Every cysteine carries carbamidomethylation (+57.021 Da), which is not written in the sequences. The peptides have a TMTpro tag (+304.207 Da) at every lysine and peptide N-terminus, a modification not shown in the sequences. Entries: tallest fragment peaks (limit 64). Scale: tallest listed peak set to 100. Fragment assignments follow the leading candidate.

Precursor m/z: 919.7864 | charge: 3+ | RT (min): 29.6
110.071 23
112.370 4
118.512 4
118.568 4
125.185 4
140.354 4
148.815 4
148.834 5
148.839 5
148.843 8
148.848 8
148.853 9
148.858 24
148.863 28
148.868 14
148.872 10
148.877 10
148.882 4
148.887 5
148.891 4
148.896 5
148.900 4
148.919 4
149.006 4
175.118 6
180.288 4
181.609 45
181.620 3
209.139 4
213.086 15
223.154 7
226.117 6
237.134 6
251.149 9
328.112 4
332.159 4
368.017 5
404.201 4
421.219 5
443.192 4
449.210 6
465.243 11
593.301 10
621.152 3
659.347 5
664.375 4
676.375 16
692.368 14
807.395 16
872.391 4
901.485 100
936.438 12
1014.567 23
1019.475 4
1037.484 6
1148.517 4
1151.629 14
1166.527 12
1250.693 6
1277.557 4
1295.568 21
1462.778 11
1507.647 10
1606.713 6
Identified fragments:
ion	m/z
y(8)	901.485
H immonium	110.071
y(9)	1014.567
b(8)	1295.568
y(6)	676.375
b(4)	807.395
internal PD	213.086
y(10)	1151.629
b(3)	692.368
b(7)	1166.527
b(5)	936.438
b(1)	465.243
y(13)	1462.778
b(10)	1507.647
b(2)	593.301
internal HL	251.149
internal HL-CO	223.154
internal VH	237.134
y(11)	1250.693
internal PDVH	449.210
internal PQ	226.117
y(1)	175.118
b(11)	1606.713
b(6)	1037.484
y(6)-NH3	659.347
b(12)^2+	872.391
a(3)	664.375
b(8)-H2O	1277.557
b(7)-H2O	1148.517
b(6)-H2O	1019.475
internal PYA	332.159
internal VH-CO	209.139
Putative peptide: CQVDETEEPDVHLPQPYAVAR
Conf.: near certain
Molecular formula: C113[13C]7H186N30[15N]2O40S | Theoretical neutral mass: 2756.3400 Da | Intensity explained: 61% | Organism: Homo sapiens | Precursor neutral mass: 2756.337 Da

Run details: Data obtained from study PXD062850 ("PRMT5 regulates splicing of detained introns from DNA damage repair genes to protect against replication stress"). Material from Homo sapiens was analysed. Urea lysis, reduction and alkylation, chloroform-methanol precipitation, LysC/trypsin digestion, TMT labelling, basic pH reversed-phase fractionation (96 concatenated to 24, 12 analysed), LC-MS/MS on Orbitrap Eclipse. Conditions of this sample: material: Merkel cell carcinoma cells. Proteolysis was carried out with trypsin. The spectra come from Orbitrap Eclipse, and fragmentation was by HCD.